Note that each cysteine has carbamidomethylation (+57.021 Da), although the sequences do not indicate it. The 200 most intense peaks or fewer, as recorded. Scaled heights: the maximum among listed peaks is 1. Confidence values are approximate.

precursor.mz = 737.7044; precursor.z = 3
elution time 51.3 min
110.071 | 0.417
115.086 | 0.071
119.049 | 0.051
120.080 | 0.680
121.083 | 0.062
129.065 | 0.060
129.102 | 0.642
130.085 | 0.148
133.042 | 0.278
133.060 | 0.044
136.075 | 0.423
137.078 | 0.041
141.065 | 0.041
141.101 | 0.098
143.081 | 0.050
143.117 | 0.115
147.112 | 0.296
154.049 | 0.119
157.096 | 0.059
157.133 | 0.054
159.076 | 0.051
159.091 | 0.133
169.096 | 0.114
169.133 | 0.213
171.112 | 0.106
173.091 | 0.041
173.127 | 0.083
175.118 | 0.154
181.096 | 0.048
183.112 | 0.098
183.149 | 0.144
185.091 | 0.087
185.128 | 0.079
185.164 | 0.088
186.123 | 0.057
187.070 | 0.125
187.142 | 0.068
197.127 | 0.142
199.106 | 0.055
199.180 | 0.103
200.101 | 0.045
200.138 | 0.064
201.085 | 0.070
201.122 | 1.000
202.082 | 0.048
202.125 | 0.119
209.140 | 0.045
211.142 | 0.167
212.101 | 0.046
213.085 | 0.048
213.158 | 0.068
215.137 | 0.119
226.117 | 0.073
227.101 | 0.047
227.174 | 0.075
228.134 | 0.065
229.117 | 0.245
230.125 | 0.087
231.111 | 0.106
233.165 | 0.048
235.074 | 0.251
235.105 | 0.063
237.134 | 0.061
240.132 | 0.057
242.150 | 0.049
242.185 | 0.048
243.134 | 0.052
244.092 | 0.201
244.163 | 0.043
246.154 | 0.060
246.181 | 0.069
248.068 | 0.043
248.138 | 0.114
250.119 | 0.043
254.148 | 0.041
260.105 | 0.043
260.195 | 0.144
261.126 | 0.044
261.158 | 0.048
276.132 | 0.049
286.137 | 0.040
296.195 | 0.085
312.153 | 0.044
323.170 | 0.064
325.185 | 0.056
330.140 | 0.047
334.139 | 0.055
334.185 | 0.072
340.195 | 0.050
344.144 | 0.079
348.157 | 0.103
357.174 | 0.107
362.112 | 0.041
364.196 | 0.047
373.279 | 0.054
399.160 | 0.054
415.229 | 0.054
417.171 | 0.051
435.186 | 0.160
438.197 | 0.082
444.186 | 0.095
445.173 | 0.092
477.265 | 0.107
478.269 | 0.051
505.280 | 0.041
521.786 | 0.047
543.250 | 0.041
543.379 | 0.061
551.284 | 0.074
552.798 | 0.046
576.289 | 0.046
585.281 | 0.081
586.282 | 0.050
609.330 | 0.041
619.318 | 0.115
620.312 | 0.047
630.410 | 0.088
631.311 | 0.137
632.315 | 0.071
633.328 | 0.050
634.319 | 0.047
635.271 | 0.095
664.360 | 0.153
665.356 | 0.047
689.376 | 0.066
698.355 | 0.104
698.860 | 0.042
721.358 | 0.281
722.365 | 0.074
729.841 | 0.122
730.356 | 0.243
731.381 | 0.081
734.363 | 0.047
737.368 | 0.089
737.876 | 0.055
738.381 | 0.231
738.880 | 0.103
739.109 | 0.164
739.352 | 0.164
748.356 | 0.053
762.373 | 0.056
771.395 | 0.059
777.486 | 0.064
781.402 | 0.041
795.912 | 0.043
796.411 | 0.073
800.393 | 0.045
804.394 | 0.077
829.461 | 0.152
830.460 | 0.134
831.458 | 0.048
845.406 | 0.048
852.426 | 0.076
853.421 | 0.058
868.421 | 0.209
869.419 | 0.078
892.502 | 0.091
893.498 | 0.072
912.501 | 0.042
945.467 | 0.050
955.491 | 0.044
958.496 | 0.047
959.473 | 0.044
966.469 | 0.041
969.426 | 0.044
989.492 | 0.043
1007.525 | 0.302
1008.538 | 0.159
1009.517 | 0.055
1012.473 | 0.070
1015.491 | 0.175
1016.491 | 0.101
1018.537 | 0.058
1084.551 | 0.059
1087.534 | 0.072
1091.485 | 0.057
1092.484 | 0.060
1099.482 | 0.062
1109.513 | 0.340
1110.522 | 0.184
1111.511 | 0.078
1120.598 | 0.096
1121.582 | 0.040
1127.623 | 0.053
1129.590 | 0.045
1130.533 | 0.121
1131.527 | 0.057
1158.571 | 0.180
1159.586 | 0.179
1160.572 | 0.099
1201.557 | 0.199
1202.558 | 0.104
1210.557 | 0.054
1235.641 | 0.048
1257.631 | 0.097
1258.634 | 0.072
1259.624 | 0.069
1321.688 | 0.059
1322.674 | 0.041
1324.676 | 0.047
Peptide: SM(+15.99)ISPVVCSNIDDFSGLIIK
Probability: 99%
Theoretical neutral mass: 2210.0963 Da; Error: -2.2 ppm; Bond coverage: 14 of 19; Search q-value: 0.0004
Peak identities: 147.112 is y1 +K, 260.195 is y2 +I, 373.279 is y3 +I, 187.142 is y3++, 543.379 is y5 +GL, 630.410 is y6 +S, 777.486 is y7 +F, 892.502 is y8 +D, 1007.525 is y9 +D, 1120.598 is y10 +I, 1321.688 is y12 +SN, 235.074 is b2 +SM(+15.99), 348.157 is b3 +I, 435.186 is b4 +S, 631.311 is b6 +PV, 1091.485 is b10, 129.102 is y1-H2O, 130.085 is y1-NH3, 242.185 is y2-H2O, 609.330 is y11-NH3++, 330.140 is b3-H2O, 417.171 is b4-H2O, 120.080 is Imm-F, 133.042 is Imm-C(cam), 121.083 is Imm-F 13C, 632.315 is b6 13C, 893.498 is y8 13C, 1008.538 is y9 13C, 1092.484 is b10 13C
Probably mixed in: DLDQLLKEETGLPVHVAEEPLNCVVK, charge 4, m/z 737.14; its peaks: 229.117 is b2, 246.181 is y2, 344.144 is b3, 585.281 is b5, 619.318 is y5, 958.496 is y8, 1087.534 is y9, 1158.571 is y10, 1257.631 is y11

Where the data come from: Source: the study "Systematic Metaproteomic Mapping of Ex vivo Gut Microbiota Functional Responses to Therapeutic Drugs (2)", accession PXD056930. Conditions of this sample: organism: human gut metagenome; material: feces (ex vivo cultured gut microbiota). Cleaved with trypsin. The instrument was Orbitrap Exploris 480, and the fragmentation method was HCD.